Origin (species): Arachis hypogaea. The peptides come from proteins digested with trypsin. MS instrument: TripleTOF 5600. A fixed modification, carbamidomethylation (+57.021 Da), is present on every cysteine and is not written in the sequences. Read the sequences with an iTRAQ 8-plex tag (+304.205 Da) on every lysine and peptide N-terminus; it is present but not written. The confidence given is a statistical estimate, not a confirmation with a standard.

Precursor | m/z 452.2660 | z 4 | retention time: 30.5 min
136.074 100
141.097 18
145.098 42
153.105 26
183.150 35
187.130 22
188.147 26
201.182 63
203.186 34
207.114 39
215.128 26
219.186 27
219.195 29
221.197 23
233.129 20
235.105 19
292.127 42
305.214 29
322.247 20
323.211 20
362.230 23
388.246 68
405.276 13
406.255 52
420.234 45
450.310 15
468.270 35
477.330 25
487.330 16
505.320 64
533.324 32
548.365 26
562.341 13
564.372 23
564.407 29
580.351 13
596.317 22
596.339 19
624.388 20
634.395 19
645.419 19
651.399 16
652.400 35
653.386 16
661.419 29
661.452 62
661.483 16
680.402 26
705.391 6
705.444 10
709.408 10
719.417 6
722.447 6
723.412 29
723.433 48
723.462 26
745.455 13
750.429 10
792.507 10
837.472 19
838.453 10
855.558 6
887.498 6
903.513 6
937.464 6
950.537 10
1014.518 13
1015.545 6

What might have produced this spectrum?
#1 TVFAYQMPLK (very high, 99%)

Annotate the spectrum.
136.074: imm(Y)
388.246: y4-NH3^2
505.320: b2
661.452: y3
406.255: b1
723.433: b4
652.400: b3
305.214: intact tag
564.407: y2
477.330: a2
624.388: a3
634.395: b3-H2O
487.330: b2-H2O
1014.518: b6
792.507: y4
705.444: b4-H2O
903.513: y5-NH3

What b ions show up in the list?
b1, b2, b3, b4 and b6.